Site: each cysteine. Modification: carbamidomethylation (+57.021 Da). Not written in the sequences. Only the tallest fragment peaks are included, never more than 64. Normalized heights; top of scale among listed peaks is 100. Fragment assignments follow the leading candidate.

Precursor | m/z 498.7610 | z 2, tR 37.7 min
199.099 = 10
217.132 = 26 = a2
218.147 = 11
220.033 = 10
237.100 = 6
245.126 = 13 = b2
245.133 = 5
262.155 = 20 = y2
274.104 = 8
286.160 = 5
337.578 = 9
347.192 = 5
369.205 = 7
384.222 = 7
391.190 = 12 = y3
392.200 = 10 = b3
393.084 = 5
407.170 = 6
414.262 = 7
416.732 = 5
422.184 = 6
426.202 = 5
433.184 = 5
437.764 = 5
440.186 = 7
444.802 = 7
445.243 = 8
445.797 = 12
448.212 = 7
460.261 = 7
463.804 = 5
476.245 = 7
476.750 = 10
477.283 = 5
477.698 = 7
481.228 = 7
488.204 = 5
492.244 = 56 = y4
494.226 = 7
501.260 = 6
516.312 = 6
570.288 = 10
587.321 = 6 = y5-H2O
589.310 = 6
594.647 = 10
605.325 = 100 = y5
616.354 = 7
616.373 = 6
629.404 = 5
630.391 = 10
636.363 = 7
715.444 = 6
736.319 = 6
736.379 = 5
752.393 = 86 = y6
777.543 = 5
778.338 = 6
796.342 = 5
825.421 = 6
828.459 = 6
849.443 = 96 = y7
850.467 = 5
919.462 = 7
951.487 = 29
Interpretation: FPFLTESR (very high)
Modifications: none
Formula: C47H69N11O13
Calculated monoisotopic mass: 995.5076 Da
Mass error: -0.2 ppm
Share of listed intensity explained: 52%
Bonds covered: 6 of 7
Source protein: Hydrolase, haloacid dehalogenase-like family (BruAb1_0514, Q57EM9)
Protein positions: 126-133
Measured neutral mass: 995.507 Da
Residues whose order the peaks leave open: S7-R8

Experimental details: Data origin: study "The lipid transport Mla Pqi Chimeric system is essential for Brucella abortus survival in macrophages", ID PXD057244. The sample material stems from Brucella abortus. Sample conditions: material: cell lysate; extract: Strep-tag affinity pull-down of MpcA (MagStrep XT beads). The digest was prepared with trypsin. What were the spectra measured on? timsTOF Pro.